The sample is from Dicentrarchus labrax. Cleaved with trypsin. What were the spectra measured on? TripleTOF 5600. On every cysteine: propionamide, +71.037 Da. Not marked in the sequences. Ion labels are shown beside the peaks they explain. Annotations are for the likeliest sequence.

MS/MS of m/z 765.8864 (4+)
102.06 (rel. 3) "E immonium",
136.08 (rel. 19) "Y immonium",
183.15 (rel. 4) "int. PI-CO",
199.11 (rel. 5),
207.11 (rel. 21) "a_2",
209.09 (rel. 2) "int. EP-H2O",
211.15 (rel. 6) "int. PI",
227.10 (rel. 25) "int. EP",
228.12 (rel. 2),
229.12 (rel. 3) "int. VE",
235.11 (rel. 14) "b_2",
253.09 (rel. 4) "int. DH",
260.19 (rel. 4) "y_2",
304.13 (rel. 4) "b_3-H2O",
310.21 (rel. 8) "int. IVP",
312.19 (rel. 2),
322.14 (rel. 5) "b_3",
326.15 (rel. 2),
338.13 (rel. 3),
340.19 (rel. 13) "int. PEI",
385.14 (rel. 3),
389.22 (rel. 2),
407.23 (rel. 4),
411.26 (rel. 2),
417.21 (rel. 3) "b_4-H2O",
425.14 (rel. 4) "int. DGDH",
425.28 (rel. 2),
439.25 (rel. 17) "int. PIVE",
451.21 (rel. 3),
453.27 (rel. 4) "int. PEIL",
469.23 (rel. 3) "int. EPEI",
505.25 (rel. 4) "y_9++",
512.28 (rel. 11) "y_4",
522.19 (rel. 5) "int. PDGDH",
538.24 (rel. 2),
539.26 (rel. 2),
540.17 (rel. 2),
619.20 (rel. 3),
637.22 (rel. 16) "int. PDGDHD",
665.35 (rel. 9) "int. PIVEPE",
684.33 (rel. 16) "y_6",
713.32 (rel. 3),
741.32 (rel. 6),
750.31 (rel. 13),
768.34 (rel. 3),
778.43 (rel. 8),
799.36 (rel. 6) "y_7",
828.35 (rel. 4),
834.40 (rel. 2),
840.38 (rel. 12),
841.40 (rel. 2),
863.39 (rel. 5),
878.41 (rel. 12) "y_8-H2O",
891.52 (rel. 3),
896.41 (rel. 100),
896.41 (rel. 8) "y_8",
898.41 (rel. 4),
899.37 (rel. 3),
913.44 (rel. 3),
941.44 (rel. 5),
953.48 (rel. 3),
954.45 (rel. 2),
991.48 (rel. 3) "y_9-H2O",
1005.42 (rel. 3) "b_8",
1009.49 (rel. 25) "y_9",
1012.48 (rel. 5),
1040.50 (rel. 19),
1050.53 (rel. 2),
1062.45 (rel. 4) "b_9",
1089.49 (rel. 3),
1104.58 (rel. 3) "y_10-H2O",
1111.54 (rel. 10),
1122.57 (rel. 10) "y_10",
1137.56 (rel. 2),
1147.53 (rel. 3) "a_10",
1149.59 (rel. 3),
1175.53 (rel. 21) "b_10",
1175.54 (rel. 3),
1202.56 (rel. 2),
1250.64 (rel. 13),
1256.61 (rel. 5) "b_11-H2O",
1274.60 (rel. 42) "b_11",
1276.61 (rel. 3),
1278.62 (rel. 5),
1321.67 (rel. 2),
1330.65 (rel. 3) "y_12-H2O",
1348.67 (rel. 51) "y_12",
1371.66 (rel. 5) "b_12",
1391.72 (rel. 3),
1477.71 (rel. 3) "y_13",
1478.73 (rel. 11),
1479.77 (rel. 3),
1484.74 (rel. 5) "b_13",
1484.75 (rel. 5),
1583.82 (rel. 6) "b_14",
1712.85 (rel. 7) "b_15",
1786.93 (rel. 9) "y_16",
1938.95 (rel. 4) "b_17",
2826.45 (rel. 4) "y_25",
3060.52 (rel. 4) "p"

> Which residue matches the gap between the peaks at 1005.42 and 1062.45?
The match is glycine (G): gap 57.03, residue mass 57.02.

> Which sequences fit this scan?
YASICQMHGIVPIVEPEILPDGDHDLK - very high

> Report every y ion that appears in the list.
y2, y4, y6, y7, y8, y9, y10, y12, y13, y16 and y25.

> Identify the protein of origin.
Fructose-bisphosphate aldolase (A0A8C4ERS3), residues 174 to 200; number of other genes with the same peptide: 3.

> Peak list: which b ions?
b2, b3, b8, b9, b10, b11, b12, b13, b14, b15 and b17.

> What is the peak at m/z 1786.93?
The peak at m/z 1786.93 is assigned to y_16, which represents the last 16 residues (PIVEPEILPDGDHDLK), charge 1+.